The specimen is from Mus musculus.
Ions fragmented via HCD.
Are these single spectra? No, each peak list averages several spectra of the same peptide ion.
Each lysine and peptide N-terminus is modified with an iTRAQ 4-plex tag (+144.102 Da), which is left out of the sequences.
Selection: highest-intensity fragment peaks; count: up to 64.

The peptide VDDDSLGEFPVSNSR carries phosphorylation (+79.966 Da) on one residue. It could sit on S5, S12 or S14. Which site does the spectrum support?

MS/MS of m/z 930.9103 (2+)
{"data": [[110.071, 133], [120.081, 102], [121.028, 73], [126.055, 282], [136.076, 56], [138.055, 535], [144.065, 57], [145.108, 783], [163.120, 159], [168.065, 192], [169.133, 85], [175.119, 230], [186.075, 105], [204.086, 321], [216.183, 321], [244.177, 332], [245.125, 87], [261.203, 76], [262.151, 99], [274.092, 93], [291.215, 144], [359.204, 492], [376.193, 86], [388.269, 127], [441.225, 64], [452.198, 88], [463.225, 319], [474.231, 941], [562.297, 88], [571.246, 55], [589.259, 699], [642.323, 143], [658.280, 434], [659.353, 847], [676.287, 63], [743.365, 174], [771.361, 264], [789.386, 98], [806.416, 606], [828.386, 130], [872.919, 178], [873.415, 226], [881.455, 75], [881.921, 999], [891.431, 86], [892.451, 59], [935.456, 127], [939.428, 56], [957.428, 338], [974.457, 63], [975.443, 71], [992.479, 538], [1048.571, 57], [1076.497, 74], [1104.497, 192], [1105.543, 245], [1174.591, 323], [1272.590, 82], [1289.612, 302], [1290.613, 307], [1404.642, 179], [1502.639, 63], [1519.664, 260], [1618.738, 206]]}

It is S5, and not S12, that fits y6 at 659.353, y7 at 806.416 and y9 at 992.479. Putting the modification on S5 matches y6 at 659.353, y7 at 806.416 and y9 at 992.479; putting it on S14 does not. It sits on S5: VDDDS(ph)LGEFPVSNSR.

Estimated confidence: secure, 99%
Matched peaks: precursor-H3PO4(2+) (881.92), b3 (474.23), y6 (659.35), intact tag (145.11), b4 (589.26), y7 (806.42), y9 (992.48), b2 (359.20), b5-H3PO4 (658.28), b8-H3PO4 (957.43), b1 (244.18), y11-H3PO4 (1174.59), a1 (216.18), y4 (463.23), y12-H3PO4 M+1 (1290.61), y12-H3PO4 (1289.61), b6-H3PO4 (771.36), y14-H3PO4 (1519.66), y1 (175.12), b9-H3PO4 (1104.50), y13-H3PO4 (1404.64), y6-NH3 (642.32), b7-H3PO4 (828.39), y8 (935.46), imm F (120.08), y2 (262.15), y7-NH3 (789.39), y5 (562.30), y2-NH3 (245.13), y3 (376.19), y9-NH3 (975.44), b4-H2O (571.25)